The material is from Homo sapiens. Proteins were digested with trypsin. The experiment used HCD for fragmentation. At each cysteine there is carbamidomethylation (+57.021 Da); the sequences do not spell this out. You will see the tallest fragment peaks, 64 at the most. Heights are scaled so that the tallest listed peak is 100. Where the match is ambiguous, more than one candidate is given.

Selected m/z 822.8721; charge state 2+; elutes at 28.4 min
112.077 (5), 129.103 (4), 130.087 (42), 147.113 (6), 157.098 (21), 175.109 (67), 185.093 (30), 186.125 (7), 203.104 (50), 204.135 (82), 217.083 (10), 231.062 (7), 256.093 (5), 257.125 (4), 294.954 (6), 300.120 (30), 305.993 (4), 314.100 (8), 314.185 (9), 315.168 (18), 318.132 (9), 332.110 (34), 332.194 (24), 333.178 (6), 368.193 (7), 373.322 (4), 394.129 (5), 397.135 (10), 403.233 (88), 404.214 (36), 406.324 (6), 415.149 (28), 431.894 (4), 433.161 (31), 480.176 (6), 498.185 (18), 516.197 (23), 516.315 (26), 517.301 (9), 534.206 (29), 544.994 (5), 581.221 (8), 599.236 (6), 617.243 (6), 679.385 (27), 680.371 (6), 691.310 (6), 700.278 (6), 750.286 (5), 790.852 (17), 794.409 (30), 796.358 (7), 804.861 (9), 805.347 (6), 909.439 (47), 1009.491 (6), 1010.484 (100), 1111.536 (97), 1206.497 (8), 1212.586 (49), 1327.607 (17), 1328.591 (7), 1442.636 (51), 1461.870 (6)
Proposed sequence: TTDDTTTDN[+0.9840]YIAQGK
Probability: 0.99
Other possibilities: none
Chemical formula: C67H105N17O31
Calculated mass: 1643.7162 Da
Precursor error: +8.1 ppm
Intensity explained: 81%
Organism: Homo sapiens
Order not fixed by the main ion series: none
Annotation: 147.113 -> y1 | 204.135 -> y2 | 332.194 -> y3 | 403.233 -> y4 | 516.315 -> y5 | 679.385 -> y6 | 794.409 -> y7 | 909.439 -> y8 | 1010.484 -> y9 | 1111.536 -> y10 | 1212.586 -> y11 | 1327.607 -> y12 | 1442.636 -> y13 | 203.104 -> b2 | 318.132 -> b3 | 433.161 -> b4 | 534.206 -> b5 | 129.103 -> y1-H2O | 130.087 -> y1-NH3 | 186.125 -> y2-H2O | 314.185 -> y3-H2O | 315.168 -> y3-NH3 | 185.093 -> b2-H2O | 300.120 -> b3-H2O | 415.149 -> b4-H2O | 516.197 -> b5-H2O | 617.243 -> b6-H2O | 175.109 -> a2 | 217.083 -> int TD | 231.062 -> int DD | 257.125 -> int AQG | 314.100 -> int TDD-H2O | 332.110 -> int TDD | 394.129 -> int DN[+0.9840]Y